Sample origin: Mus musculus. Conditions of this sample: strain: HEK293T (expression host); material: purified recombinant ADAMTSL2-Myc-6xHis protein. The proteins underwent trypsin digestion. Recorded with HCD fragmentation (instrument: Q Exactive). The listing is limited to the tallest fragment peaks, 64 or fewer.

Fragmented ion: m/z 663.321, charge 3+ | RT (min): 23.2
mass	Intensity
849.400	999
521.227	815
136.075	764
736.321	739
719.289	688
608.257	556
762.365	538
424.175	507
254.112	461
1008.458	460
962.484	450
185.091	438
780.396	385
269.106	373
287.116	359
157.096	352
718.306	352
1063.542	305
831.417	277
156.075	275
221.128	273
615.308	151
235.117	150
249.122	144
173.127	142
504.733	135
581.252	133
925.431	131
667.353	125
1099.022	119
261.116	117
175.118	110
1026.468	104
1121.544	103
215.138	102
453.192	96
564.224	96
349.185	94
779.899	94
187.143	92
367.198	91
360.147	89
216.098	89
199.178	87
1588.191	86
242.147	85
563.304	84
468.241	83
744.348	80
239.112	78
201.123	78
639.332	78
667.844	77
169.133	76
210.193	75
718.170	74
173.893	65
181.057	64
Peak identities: {"y1 +H": 156.075, "y2 +M": 287.116, "y3 +H": 424.175, "y4 +P": 521.227, "y4^2": 261.116, "y5 +S": 608.257, "y6 +Q": 736.321, "y7 +L": 849.400, "y8 +L": 962.484, "y9 +T": 1063.542, "b2 +SP": 185.091, "b7": 762.365, "b8 +Y": 925.431, "b9 +T": 1026.468, "y2-18": 269.106, "y6-18": 718.306, "y6-17": 719.289, "y6-17^2": 360.147, "b3-18": 254.112, "b4-18": 367.198, "b5-18": 468.241, "b6-18": 615.308, "b7-18": 744.348, "b9-18": 1008.458, "b10-18": 1121.544, "a2": 157.096, "internal-SI-28": 173.127, "internal-IT-28": 187.143, "internal-SI": 201.123, "internal-IT": 215.138, "internal-QS": 216.098, "internal-TF-28": 221.128, "internal-PH": 235.117, "internal-TF": 249.122, "internal-SPHM": 453.192, "Y immonium": 136.075}
Peptide: SPSITFEYTLLQSPHMH
Confidence in the match: fairly high
Other possibilities: none close
Modified residues: none
Molecular formula: C90H134N22O27S
Theoretical neutral mass: 1986.9509 Da
Species: Mus musculus
Neutral mass: 1986.941 Da